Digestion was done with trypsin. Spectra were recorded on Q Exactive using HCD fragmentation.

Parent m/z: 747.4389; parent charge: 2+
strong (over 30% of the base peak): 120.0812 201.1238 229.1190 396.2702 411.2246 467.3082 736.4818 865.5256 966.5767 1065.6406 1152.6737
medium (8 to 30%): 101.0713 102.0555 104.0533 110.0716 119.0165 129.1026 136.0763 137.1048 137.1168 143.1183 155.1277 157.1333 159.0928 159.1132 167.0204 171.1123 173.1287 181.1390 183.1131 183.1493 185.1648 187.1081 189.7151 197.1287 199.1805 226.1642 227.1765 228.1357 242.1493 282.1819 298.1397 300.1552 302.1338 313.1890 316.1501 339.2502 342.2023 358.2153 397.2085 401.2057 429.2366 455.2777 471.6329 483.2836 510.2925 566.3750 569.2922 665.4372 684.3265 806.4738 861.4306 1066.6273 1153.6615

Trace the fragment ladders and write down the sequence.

Charge 2+ and m/z 747.4389 put the neutral mass of the precursor at 1492.863 Da.

y series from the C-terminal end, starting value H2O + H+ (19.018):
y1 155.1277: +136.1099 = K(+8.01)
y2 226.1642: +71.0365 = A
y3 339.2502: +113.0860 = L/I
y4 396.2702: +57.0200 = G
y5 467.3082: +71.0380 = A
y6 566.3750: +99.0668 = V
y7 665.4372: +99.0622 = V
y8 736.4818: +71.0446 = A
y9 865.5256: +129.0438 = E
y10 966.5767: +101.0511 = T
y11 1065.6406: +99.0639 = V
y12 1152.6737: +87.0331 = S
What remains between the final y ion and the whole peptide (MH+)? 341.20 = an unresolved gap

b ladder, starting at 1.007 for a proton, read from the N-terminus:
b2 229.1190: +228.1117 = a gap that may be D + L/I, or E + V, or M + P (this step gives no order)
b3 342.2023: +113.0833 = L/I
b4 429.2366: +87.0343 = S

Partial sequence: [228.1117]LSVTEAVVAGLAK(+8). Read L as L or I.

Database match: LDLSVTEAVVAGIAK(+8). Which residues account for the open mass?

Gap 228.1117 -> LD (228.111)
Its calculated mass is 1492.859 Da, and the precursor gives 1492.863.

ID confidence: almost certain
Assignments: 102.0555 [E immonium], 137.1168 [y1-H2O], 143.1183 [internal-AV-CO], 155.1277 [y1], 159.1132 [internal-SV-CO], 171.1123 [internal-AV], 187.1081 [internal-SV], 201.1238 [a2], 226.1642 [y2], 228.1357 [internal-VAG], 229.1190 [b2], 242.1493 [internal-AGI], 298.1397 [internal-DLS-H2O], 300.1552 [internal-EAV], 302.1338 [internal-TEA], 313.1890 [internal-AGIA], 316.1501 [internal-DLS], 339.2502 [y3], 342.2023 [b3], 396.2702 [y4], 401.2057 [internal-VTEA], 411.2246 [b4-H2O], 429.2366 [b4], 467.3082 [y5], 510.2925 [b5-H2O], 566.3750 [y6], 665.4372 [y7], 736.4818 [y8], 865.5256 [y9], 966.5767 [y10], 1065.6406 [y11], 1152.6737 [y12]